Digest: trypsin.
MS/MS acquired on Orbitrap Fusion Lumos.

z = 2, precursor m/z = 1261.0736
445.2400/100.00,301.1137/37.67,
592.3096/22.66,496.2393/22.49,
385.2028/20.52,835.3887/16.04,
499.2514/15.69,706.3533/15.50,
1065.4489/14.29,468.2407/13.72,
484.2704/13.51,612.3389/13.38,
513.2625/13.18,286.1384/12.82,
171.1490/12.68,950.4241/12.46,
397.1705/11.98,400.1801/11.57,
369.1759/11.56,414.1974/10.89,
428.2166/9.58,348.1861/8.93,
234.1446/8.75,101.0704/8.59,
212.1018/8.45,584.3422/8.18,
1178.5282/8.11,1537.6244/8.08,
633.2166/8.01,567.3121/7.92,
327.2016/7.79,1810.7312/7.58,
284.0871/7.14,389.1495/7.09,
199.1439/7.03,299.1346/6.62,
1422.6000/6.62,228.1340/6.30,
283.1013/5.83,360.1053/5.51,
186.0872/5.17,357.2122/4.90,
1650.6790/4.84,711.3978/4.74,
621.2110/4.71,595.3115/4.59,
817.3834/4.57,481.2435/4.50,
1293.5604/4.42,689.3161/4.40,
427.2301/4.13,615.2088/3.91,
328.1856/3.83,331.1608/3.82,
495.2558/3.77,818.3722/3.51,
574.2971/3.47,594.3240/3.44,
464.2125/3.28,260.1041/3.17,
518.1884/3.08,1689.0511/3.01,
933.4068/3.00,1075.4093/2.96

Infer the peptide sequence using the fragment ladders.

The 2+ precursor ion, m/z 1261.0736, has neutral mass 2520.133 Da.

From a start of water plus a proton (19.018), the y ions read from the C-terminal end:
y2 234.1446: +215.1268 = possibly K + S
y3 348.1861: +114.0415 = N
y4 445.2400: +97.0539 = P
y5 592.3096: +147.0696 = F
y6 706.3533: +114.0437 = N
y7 835.3887: +129.0354 = E
y8 950.4241: +115.0354 = D
y9 1065.4489: +115.0248 = D
y10 1178.5282: +113.0793 = L/I
y11 1293.5604: +115.0322 = D
y12 1422.6000: +129.0396 = E
y13 1537.6244: +115.0244 = D
y15 1810.7312: +273.1068 = possibly C(+57.02) + L/I, or S + W
Last y -> MH+ (whole peptide): 710.41 = a gap, not read here

b ladder (N-terminus first), start = proton (1.007):
b2 199.1439: +198.1366 = perhaps V + V
b3 327.2016: +128.0577 = Q
b5 499.2514: +172.0498 = possibly D + G
b6 612.3389: +113.0875 = L/I
b7 711.3978: +99.0589 = V

Together the steps give <198.1366>Q<172.0498>LV<273.1068>DEDLDDENFPN<215.1268>, with each open stretch written as its mass. Mass does not tell L from I, so L stands for either.

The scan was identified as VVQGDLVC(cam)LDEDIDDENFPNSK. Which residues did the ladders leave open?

Gap 198.1366 -> VV (198.137)
Gap 172.0498 -> GD (172.048)
Gap 273.1068 -> C(cam)L (273.115)
Gap 215.1268 -> SK (215.127)
Calculated mass 2520.133 Da; observed 2520.133 Da.

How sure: 99%
Identified fragments: 101.0704 = Q immonium | 171.1490 = a2 | 186.0872 = internal-QG | 199.1439 = b2 | 212.1018 = internal-PN | 228.1340 = internal-VQ | 234.1446 = y2 | 260.1041 = internal-VC(cam) | 286.1384 = internal-GDL | 299.1346 = internal-PNS | 301.1137 = internal-QGD | 327.2016 = b3 | 328.1856 = internal-DLV | 331.1608 = y3-NH3 | 348.1861 = y3 | 360.1053 = internal-DED | 389.1495 = internal-C(cam)LD | 400.1801 = internal-VQGD | 414.1974 = internal-QGDL | 427.2301 = y4-H2O | 428.2166 = y4-NH3 | 445.2400 = y4 | 481.2435 = b5-H2O | 499.2514 = b5 | 518.1884 = internal-C(cam)LDE | 574.2971 = y5-H2O | 584.3422 = a6 | 592.3096 = y5 | 594.3240 = b6-H2O | 595.3115 = b6-NH3 | 612.3389 = b6 | 689.3161 = y6-NH3 | 706.3533 = y6 | 711.3978 = b7 | 817.3834 = y7-H2O | 818.3722 = y7-NH3 | 835.3887 = y7 | 933.4068 = y8-NH3 | 950.4241 = y8 | 1065.4489 = y9 | 1178.5282 = y10 | 1293.5604 = y11 | 1422.6000 = y12 | 1537.6244 = y13 | 1810.7312 = y15